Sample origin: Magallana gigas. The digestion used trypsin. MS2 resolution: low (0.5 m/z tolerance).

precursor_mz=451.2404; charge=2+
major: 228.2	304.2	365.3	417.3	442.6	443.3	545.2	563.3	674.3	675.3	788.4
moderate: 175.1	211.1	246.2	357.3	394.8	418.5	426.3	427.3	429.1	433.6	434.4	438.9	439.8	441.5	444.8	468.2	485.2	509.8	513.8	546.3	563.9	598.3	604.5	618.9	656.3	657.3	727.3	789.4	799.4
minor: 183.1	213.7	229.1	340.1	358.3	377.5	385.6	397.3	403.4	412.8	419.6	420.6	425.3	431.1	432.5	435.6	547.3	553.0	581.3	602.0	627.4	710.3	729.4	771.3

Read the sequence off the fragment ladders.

For the precursor at m/z 451.2404 in charge state 2+, the neutral mass is 900.466 Da.

Series: y; read from: C-terminus; start: water plus a proton (19.018):
y1 175.1: +156.1 = R
y2 304.2: +129.1 = E
y3 417.3: +113.1 = L/I
y4 545.2: +127.9 = K/Q
y5 674.3: +129.1 = E
y6 788.4: +114.1 = N
Between the last y ion and the whole peptide (MH+): 113.1 = L/I

b ladder (N-terminus first), start = proton (1.007):
b2 228.2: +227.2 = a gap that fits A + R, or K/Q + V, or L/I + N (order open)
b3 357.3: +129.1 = E
b4 485.2: +127.9 = K/Q
b5 598.3: +113.1 = L/I
b6 727.3: +129.0 = E
Interval from the last b ion to the full peptide (MH+ less H2O): 156.2 = R

Calculated mass 900.466 Da; matched peptide INEQIER. These steps cannot tell L from I or K from Q.

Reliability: secure, 98%
Interpreted peaks: 175.1 = y1+ | 211.1 = b2-NH3+ | 228.2 = b2+ | 304.2 = y2+ | 340.1 = b3-NH3+ | 357.3 = b3+ | 358.3 = b3+ isotope | 394.8 = y6++ | 417.3 = y3+ | 418.5 = y3+ isotope | 442.6 = precursor-H2O++ | 468.2 = b4-NH3+ | 485.2 = b4+ | 545.2 = y4+ | 581.3 = b5-NH3+ | 598.3 = b5+ | 656.3 = y5-H2O+ | 674.3 = y5+ | 675.3 = y5+ isotope | 710.3 = b6-NH3+ | 727.3 = b6+ | 788.4 = y6+ | 789.4 = y6+ isotope